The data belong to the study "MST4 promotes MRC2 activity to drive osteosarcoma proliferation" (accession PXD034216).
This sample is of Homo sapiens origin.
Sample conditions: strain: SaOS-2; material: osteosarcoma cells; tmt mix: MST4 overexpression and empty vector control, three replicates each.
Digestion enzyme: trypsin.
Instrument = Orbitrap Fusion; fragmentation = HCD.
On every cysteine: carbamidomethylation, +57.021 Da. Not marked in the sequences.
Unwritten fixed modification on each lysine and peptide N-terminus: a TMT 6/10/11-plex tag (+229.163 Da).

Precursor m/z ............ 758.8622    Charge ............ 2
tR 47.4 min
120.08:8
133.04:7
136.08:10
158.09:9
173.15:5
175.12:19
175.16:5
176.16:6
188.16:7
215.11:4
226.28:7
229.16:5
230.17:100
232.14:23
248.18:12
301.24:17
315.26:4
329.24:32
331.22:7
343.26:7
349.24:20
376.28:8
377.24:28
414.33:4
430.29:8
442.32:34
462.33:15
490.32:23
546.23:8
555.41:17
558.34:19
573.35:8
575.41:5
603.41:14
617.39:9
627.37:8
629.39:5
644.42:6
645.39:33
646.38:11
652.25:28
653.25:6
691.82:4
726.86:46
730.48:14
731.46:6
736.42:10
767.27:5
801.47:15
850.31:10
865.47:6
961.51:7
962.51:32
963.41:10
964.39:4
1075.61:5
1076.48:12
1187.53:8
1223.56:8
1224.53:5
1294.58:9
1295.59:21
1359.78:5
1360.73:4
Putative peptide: FILM(+15.99)DCMEGR, 0.99
Molecular formula: C61[13C]4H106N15[15N]O19S3; Calculated monoisotopic mass: 1515.7087 Da; Intensity explained: 45%; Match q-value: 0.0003; Protein match: Ragulator complex protein LAMTOR2 (LAMTOR2, Q9Y2Q5); Position in protein: 71-80; Species: Homo sapiens; Order not shown by the fragments: C6-E8
Interpreted peaks:
- 120.08: Imm-F
- 133.04: Imm-C(cam)
- 158.09: y1-NH3
- 175.12: y1
- 215.11: y2-NH3
- 230.17: tag ion
- 232.14: y2
- 349.24: a1
- 377.24: b1
- 462.33: a2
- 490.32: b2
- 575.41: a3
- 603.41: b3
- 652.25: y5
- 726.86: precursor-CH4SO 2+
- 767.27: y6
- 801.47: b5-CH4SO
- 865.47: b5
- 1076.48: y9-CH4SO